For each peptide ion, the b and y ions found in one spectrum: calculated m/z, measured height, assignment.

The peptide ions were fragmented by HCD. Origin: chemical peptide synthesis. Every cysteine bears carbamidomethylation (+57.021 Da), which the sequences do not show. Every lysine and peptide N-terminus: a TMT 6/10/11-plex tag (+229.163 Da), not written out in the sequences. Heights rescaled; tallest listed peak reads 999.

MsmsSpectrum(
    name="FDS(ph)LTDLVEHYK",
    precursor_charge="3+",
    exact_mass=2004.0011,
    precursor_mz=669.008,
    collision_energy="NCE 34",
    ions=[(338.70, 839, "y(3) 2+"), (376.28, 699, "y(1)"), (403.22, 340, "y(4) 2+"), (452.76, 190, "y(5) 2+"), (492.27, 230, "b(2)"), (509.30, 390, "y(6) 2+"), (539.34, 999, "y(2)"), (566.81, 60, "y(7) 2+"), (617.34, 60, "y(8) 2+"), (673.88, 120, "y(9) 2+"), (676.40, 569, "y(3)"), (733.84, 170, "b(10) 2+"), (757.38, 60, "y(10) 2+"), (805.44, 509, "y(4)"), (815.37, 70, "b(11) 2+"), (904.51, 100, "y(5)"), (988.42, 420, "b(6)"), (1101.51, 170, "b(7)"), (1200.58, 60, "b(8)"), (1329.62, 60, "b(9)")]
)

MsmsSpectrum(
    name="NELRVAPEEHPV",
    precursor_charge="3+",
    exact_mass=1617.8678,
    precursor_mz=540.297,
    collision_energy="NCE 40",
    ions=[(215.14, 999, "y(2)"), (344.21, 50, "b(1)"), (352.20, 10, "y(3)"), (371.72, 80, "b(4) 2+"), (421.26, 30, "b(5) 2+"), (456.78, 100, "b(6) 2+"), (473.26, 140, "b(2)"), (505.30, 30, "b(7) 2+"), (569.82, 400, "b(8) 2+"), (586.34, 30, "b(3)"), (634.35, 639, "b(9) 2+"), (702.88, 100, "b(10) 2+"), (707.34, 10, "y(6)"), (742.44, 20, "b(4)"), (912.55, 20, "b(6)"), (1138.64, 60, "b(8)"), (1267.68, 90, "b(9)")]
)

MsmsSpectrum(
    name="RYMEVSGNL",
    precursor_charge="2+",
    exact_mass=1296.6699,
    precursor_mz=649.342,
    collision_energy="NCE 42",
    ions=[(132.10, 120, "y(1)"), (246.14, 90, "y(2)"), (386.27, 140, "b(1)"), (405.21, 999, "b(4) 2+"), (454.75, 210, "b(5) 2+"), (498.26, 290, "b(6) 2+"), (526.77, 330, "b(7) 2+"), (549.33, 40, "b(2)"), (583.79, 210, "b(8) 2+"), (680.38, 80, "b(3)"), (809.42, 500, "b(4)"), (908.49, 100, "b(5)"), (995.52, 70, "b(6)"), (1052.54, 150, "b(7)"), (1166.58, 90, "b(8)")]
)

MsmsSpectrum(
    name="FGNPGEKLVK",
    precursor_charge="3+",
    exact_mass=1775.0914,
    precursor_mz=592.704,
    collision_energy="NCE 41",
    ions=[(376.28, 999, "y(1)"), (377.24, 290, "b(1)"), (434.26, 260, "b(2)"), (473.35, 260, "y(4) 2+"), (475.34, 350, "y(2)"), (537.87, 70, "y(5) 2+"), (548.30, 579, "b(3)"), (566.38, 70, "y(6) 2+"), (588.43, 220, "y(3)"), (594.84, 260, "b(7) 2+"), (614.91, 969, "y(7) 2+"), (651.38, 300, "b(8) 2+"), (671.93, 120, "y(8) 2+"), (700.44, 350, "y(9) 2+"), (700.92, 360, "b(9) 2+"), (702.38, 100, "b(5)"), (831.42, 190, "b(6)"), (945.69, 60, "y(4)"), (1228.80, 80, "y(7)")]
)

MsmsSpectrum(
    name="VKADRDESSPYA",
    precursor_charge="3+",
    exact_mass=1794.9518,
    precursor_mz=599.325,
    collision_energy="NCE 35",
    ions=[(253.12, 185, "y(2)"), (329.24, 76, "b(1)"), (343.75, 65, "b(2) 2+"), (350.17, 510, "y(3)"), (436.78, 315, "b(4) 2+"), (437.20, 33, "y(4)"), (514.83, 54, "b(5) 2+"), (572.35, 250, "b(6) 2+"), (636.87, 87, "b(7) 2+"), (680.39, 261, "b(8) 2+"), (723.90, 999, "b(9) 2+"), (734.37, 98, "y(11) 2+"), (772.43, 43, "b(10) 2+"), (853.96, 152, "b(11) 2+"), (872.56, 54, "b(4)"), (924.41, 98, "y(8)")]
)

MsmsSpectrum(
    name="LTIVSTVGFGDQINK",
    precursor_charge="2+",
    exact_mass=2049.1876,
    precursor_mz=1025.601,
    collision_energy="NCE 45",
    ions=[(343.25, 919, "b(1)"), (376.28, 460, "y(1)"), (444.30, 999, "b(2)"), (490.32, 240, "y(2)"), (557.39, 470, "b(3)"), (603.40, 80, "y(3)"), (656.45, 240, "b(4)"), (731.46, 110, "y(4)"), (743.49, 120, "b(5)"), (844.53, 50, "b(6)")]
)